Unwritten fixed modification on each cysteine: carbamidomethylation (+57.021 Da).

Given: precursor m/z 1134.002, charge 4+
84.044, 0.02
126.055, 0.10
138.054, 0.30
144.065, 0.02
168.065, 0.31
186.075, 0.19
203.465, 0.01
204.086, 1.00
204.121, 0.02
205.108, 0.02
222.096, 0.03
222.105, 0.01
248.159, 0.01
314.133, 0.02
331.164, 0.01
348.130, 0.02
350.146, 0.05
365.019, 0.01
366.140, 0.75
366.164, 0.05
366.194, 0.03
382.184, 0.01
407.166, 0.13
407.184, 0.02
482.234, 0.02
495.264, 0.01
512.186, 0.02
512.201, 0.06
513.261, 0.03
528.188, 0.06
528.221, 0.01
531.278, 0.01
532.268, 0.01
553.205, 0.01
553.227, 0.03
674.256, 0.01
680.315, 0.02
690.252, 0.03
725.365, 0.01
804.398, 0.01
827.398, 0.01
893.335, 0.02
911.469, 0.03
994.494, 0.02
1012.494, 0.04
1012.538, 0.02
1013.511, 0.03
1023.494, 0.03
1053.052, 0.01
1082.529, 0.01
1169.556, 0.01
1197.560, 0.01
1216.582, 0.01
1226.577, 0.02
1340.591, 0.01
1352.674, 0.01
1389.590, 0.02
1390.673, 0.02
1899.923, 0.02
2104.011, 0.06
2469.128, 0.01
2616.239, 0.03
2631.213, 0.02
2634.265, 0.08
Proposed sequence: SVGSLSPPWTPGSVCVPFVNDTK carrying about 2102 Da of N-glycan of unsettled composition (very likely)
Precursor neutral mass: 4531.979 Da
Assignments: HexNAc fragment oxonium = 138.054 | HexNAc fragment oxonium = 144.065 | HexNAc-2H2O oxonium = 168.065 | HexNAc-H2O oxonium = 186.075 | HexNAc oxonium = 204.086 | y2+ = 248.159 | b4+ = 331.164 | HexHexNAc oxonium = 366.140 | HexHexNAcFuc oxonium = 512.201 | b6-H2O+ = 513.261 | Hex2HexNAc oxonium = 528.188 | b6+ = 531.278 | b9+ = 911.469 | y18++ = 994.494 | b10+ = 1012.494 | b14+ = 1352.674 | Y1+Fuc++ = 1390.673 | Y1+ = 2634.265

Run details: The analysed material came from Schistosoma haematobium. Sample details: run type: fraction series; strain: Egyptian strain; extract: OFFGEL fraction, trypsin digest; fraction: 7. Proteins were subjected to digestion with trypsin. Data acquired on TripleTOF 5600.